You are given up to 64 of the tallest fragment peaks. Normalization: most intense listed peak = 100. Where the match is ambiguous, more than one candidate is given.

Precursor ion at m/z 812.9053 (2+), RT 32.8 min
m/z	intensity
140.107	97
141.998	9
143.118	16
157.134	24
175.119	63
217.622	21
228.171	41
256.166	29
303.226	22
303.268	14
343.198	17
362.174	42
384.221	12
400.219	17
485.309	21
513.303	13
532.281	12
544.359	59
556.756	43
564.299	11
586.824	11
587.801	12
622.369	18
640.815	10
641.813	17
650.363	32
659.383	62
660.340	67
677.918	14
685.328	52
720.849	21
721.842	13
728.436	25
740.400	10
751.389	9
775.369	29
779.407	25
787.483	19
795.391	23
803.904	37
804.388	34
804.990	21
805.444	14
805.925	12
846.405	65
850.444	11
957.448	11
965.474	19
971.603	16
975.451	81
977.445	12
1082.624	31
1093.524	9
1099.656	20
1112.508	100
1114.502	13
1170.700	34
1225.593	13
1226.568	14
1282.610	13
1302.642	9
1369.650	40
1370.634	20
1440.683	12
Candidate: K[Propionyl]ASGLHEADQNAATR (75%); [Propionyl]-KASGLHEADQNAATR (10%)
Protein match: [Pyruvate dehydrogenase [acetyl-transferring]]-phosphatase 2, mitochondrial (PDP2, Q9P2J9)
Position in protein: 459-473
Protein's organism: Homo sapiens
Precursor neutral mass: 1623.796 Da
Annotated peaks for the first candidate: 157.134 (a1+), 175.119 (y1+), 228.171 (a2+), 256.166 (b2+), 343.198 (b3+), 400.219 (b4+), 485.309 (a5+), 513.303 (b5+), 532.281 (y5+), 556.756 (y10++), 622.369 (a6+), 641.813 (y12++), 650.363 (b6+), 660.340 (y6+), 685.328 (y13++), 720.849 (y14++), 775.369 (y7+), 779.407 (b7+), 803.904 (precursor-H2O++), 804.388 (precursor-NH3++), 846.405 (y8+), 850.444 (b8+), 957.448 (y9-H2O+), 965.474 (b9+), 975.451 (y9+), 1093.524 (b10+), 1112.508 (y10+), 1225.593 (y11+), 1282.610 (y12+), 1369.650 (y13+), 1440.683 (y14+)

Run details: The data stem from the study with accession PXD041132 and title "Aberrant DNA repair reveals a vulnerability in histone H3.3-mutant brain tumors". This sample is of Homo sapiens origin. Recorded for this sample: strain: U2OS; material: cells (histone gel bands from total extract). Enzyme used for proteolysis: trypsin. Mass spectrometer Q Exactive HF, fragmentation HCD.